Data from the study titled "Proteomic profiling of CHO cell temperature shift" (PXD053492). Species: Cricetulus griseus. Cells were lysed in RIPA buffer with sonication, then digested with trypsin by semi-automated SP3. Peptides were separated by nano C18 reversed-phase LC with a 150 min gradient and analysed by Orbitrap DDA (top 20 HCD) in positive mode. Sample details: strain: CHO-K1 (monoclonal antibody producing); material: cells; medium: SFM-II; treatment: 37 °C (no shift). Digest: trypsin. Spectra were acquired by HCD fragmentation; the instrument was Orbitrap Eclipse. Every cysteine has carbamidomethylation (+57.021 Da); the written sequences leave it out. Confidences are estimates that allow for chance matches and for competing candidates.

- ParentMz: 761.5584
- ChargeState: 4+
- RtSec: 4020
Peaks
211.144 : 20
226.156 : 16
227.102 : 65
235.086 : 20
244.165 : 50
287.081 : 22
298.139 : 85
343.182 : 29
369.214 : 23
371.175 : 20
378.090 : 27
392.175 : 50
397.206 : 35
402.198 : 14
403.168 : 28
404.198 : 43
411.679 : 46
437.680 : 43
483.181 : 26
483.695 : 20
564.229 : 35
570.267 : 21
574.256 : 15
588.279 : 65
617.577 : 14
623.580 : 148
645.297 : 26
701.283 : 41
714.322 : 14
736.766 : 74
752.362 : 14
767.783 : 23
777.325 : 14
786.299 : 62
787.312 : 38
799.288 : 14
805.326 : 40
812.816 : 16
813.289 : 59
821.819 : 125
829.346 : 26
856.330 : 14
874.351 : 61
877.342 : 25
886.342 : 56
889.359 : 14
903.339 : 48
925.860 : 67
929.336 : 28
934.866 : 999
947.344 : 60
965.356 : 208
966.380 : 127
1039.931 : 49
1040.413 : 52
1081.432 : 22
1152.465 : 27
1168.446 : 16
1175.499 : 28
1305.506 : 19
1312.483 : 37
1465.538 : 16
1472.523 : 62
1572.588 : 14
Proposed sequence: LSSGGWGCCPIPEAVCCADHQHCCPK
Confidence: near certain, 99%
Could also be: n/a
Modified residues: only the fixed ones; Molecular formula: C123H187N39O40S6; Calculated monoisotopic mass: 3042.2122 Da; Precursor mass error: -2.5 ppm; Explained intensity: 79%; Protein match: Progranulin (Grn, A0A8C2QF35); Protein positions: 395-420; Taxon: Cricetulus griseus; Measured neutral mass: 3042.204 Da; Residues whose order the peaks leave open: L1-G5, P10-I11, D19-H20
What each peak is: 244.165: y2; 404.198: y3; 564.229: y4; 701.283: y5; 829.346: y6; 1081.432: y8; 1152.465: y9; 1312.483: y10; 1472.523: y11; 736.766: y11²⁺; 786.299: y12²⁺; 821.819: y13²⁺; 886.342: y14²⁺; 934.866: y15²⁺; 623.580: y15³⁺; 1039.931: y17²⁺; 402.198: b5; 588.279: b6; 645.297: b7; 805.326: b8; 965.356: b9; 1175.499: b11; 966.380: b25³⁺; 226.156: y2-H2O; 812.816: y13-H2O²⁺; 877.342: y14-H2O²⁺; 925.860: y15-H2O²⁺; 570.267: b6-H2O; 787.312: b8-H2O; 947.344: b9-H2O; 211.144: internal-PI; 227.102: internal-PE; 298.139: internal-PEA; 371.175: internal-CPI; 378.090: internal-GCC; 397.206: internal-PEAV